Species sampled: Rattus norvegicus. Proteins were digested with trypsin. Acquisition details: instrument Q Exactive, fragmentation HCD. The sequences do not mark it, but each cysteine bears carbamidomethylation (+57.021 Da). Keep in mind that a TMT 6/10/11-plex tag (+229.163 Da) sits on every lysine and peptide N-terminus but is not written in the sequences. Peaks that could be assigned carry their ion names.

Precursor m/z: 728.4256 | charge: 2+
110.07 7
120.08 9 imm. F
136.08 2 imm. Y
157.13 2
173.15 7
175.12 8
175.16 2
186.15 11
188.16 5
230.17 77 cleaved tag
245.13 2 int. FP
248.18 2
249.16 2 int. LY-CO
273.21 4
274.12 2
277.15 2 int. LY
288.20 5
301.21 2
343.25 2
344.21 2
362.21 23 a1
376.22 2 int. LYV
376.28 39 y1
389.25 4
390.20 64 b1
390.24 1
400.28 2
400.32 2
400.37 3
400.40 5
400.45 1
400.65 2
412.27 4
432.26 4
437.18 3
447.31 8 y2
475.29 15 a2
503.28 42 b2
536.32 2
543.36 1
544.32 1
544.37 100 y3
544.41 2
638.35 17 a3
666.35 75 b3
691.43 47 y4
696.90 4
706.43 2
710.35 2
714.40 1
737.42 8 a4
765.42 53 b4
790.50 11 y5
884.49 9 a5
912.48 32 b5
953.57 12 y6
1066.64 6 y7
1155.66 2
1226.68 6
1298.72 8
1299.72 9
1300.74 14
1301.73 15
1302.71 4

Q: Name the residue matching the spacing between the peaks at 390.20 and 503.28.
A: The spacing comes out at 113.08. That corresponds to leucine or isoleucine (L/I), residue mass 113.08.

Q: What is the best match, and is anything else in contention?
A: {"CLYVFPAK": "almost certain, 99%"}

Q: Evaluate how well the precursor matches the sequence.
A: Computed m/z 728.4253, giving +0.3 ppm error.

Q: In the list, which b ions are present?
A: b1, b2, b3, b4 and b5.

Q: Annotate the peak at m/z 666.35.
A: The ion b3 accounts for m/z 666.35: the first 3 residues (CLY), charge 1+.

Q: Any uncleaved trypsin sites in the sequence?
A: Missed cleavages: none.